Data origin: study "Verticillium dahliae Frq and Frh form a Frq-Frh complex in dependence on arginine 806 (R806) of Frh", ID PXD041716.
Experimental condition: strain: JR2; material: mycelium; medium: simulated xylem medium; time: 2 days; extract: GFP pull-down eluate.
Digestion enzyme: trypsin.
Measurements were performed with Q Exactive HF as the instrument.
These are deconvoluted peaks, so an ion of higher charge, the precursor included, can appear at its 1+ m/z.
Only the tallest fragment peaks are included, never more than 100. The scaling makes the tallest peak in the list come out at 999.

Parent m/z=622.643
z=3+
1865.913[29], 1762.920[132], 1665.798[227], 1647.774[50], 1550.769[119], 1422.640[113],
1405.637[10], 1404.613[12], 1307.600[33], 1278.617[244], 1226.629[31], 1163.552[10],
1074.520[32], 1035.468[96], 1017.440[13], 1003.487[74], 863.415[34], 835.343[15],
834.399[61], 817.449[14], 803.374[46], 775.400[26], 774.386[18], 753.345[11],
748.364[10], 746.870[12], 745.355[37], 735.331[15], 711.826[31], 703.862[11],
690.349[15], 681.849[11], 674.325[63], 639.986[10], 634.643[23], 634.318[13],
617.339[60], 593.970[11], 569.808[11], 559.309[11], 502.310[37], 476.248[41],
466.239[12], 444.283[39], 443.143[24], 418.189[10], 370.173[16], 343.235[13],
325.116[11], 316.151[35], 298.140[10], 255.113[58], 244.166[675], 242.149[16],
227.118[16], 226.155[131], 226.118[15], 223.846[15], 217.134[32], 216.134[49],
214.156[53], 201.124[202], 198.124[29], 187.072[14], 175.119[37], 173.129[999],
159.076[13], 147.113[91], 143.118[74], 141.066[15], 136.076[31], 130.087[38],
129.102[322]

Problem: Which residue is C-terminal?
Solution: K = lysine.

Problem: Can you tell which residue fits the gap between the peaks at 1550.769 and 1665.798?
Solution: A residue mass of 115.027, that of aspartate (D), matches the observed gap of 115.029.

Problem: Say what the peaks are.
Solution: y1 at 147.113 | y2 at 244.166 | y3 at 343.235 | y4 at 444.283 | y5 at 559.309 | y7 at 803.374 | y8++ at 466.239 | y11 at 1278.617 | y12++ at 703.862 | y14 at 1550.769 | y15 at 1665.798 | b2 at 201.124 | b3 at 316.151 | b12 at 1307.600 | b13 at 1422.640 | b13++ at 711.826 | y1-H2O at 129.102 | y1-NH3 at 130.087 | y2-H2O at 226.155 | y10-H2O at 1163.552 | y15-H2O at 1647.774 | b3-H2O at 298.140 | b13-H2O at 1404.613 | b14-H2O++ at 753.345 | a2 at 173.129 | prec at 1865.913 | int SK-H2O at 198.124 | int SK at 216.134 | int KPSY at 476.248 | immonium Y at 136.076

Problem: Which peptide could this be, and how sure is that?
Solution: SLDGSKPSYKEDDTVPK (0.99)

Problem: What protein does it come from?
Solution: Glucose-6-phosphate 1-dehydrogenase (BJF96_g4706, A0A2J8CK83), residues 298 to 314.

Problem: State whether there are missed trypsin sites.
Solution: The chain stayed uncut after K10, which makes 1.

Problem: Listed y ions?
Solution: y1, y2, y3, y4, y5, y7, y8, y11, y12, y14 and y15.

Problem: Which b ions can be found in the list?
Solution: b2, b3, b12 and b13.